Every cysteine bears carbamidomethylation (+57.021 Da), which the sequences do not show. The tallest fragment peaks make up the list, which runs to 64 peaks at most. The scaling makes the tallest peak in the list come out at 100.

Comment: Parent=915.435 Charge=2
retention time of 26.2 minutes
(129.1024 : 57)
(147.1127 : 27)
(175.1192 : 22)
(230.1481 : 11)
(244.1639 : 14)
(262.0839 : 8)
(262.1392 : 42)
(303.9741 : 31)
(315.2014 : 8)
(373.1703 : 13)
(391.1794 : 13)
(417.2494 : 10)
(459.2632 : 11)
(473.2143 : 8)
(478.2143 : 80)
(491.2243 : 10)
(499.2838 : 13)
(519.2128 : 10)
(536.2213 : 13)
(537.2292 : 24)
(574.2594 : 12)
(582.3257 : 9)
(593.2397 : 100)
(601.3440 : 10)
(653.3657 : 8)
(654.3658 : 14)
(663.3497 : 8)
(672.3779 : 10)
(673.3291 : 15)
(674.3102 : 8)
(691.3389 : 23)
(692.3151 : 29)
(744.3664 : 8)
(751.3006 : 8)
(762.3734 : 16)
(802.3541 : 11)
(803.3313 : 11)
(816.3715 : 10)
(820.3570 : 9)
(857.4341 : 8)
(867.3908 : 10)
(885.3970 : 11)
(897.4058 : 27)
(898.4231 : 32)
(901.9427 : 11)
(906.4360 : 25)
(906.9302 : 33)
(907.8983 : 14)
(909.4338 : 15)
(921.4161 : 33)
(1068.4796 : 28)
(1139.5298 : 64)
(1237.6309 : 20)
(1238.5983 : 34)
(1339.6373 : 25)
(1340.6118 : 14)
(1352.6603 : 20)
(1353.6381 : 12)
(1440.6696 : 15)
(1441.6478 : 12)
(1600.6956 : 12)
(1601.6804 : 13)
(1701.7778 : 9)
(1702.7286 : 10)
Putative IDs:
#1 KTCTTVAFTQVN(deam)SEDK (0.99)
Modified residues: deamidation on N12 | Backbone bonds with an ion: 15 of 15 | Protein: Large ribosomal subunit protein eL8 (RPL7A, P62424) | Taxon: Homo sapiens | Stretches of unproven order: none
Matched peaks:
* 129.1024 = y1-H2O
* 147.1127 = y1
* 230.1481 = b2
* 262.0839 = internal-TC
* 262.1392 = y2
* 373.1703 = y3-H2O
* 391.1794 = y3
* 473.2143 = b4-H2O
* 478.2143 = y4
* 491.2243 = b4
* 574.2594 = b5-H2O
* 593.2397 = y5
* 663.3497 = a6
* 673.3291 = b6-H2O
* 674.3102 = b6-NH3
* 691.3389 = b6
* 692.3151 = y6
* 744.3664 = b7-H2O
* 762.3734 = b7
* 802.3541 = y7-H2O
* 803.3313 = y7-NH3
* 820.3570 = y7
* 906.4360 = parent-H2O++
* 906.9302 = parent-NH3++
* 909.4338 = b8
* 921.4161 = y8
* 1068.4796 = y9
* 1139.5298 = y10
* 1237.6309 = b11
* 1238.5983 = y11
* 1339.6373 = y12
* 1352.6603 = b12
* 1440.6696 = y13
* 1600.6956 = y14
* 1701.7778 = y15

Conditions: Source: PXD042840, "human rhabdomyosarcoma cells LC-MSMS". Source species: Homo sapiens. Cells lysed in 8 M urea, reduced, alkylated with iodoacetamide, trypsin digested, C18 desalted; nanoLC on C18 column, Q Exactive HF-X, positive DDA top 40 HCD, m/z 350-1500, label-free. Recorded for this sample: strain: RD cell line; EV-A71 strain H; material: cells; medium: DMEM with 2% FBS; treatment: EV-A71 infection + Pien Tze Huang; dose: 20 µg/mL Pien Tze Huang; MOI 0.01; time: 24 h. Digestion: trypsin. Fragmented using HCD.